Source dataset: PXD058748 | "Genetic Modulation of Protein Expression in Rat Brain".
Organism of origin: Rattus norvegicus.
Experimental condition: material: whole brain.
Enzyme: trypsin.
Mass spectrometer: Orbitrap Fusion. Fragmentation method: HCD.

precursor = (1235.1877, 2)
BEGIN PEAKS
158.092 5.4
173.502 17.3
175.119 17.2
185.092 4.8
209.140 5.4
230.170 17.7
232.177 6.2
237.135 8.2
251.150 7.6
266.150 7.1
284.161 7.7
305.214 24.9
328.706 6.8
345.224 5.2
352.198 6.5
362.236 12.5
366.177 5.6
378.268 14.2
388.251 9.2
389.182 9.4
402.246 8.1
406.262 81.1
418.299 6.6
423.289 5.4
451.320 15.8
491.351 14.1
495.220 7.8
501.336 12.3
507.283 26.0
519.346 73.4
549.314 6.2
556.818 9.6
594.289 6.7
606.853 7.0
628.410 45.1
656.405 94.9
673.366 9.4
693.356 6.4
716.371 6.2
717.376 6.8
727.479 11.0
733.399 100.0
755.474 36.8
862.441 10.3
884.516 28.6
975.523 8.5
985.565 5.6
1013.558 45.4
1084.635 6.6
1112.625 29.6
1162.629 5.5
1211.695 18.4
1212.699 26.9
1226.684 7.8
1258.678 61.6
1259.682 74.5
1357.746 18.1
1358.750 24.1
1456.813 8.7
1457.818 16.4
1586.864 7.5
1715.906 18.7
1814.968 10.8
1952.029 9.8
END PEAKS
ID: (+304.21)-TLHVEEVVPSVIEPSFGLGR 99%
Modified residues: a TMTpro tag on the N-terminus | Calculated mass: 2468.3600 Da | Precursor neutral mass: 2468.361 Da
Labelled peaks:
158.092: y1-NH3
175.119: y1
185.092: int(PS)
209.140: int(HV-CO)
237.135: int(HV)
251.150: int(LH)
266.150: int(VPS-H2O)
284.161: int(VPS)
305.214: intact tag
345.224: y3
366.177: int(HVE)
378.268: a1
389.182: int(PSFG)
402.246: y4
406.262: b1
491.351: a2
495.220: int(HVEE)
501.336: b2-H2O
519.346: b2
549.314: y5
628.410: a3
656.405: b3
716.371: y7-NH3
727.479: a4
733.399: y7
755.474: b4
862.441: y8
884.516: b5
975.523: y9
985.565: a6
1013.558: b6
1084.635: a7
1112.625: b7
1211.695: b8
1212.699: b8 iso1
1226.684: prec-NH3^2
1258.678: y12
1259.682: y12 iso1
1357.746: y13
1358.750: y13 iso1
1456.813: y14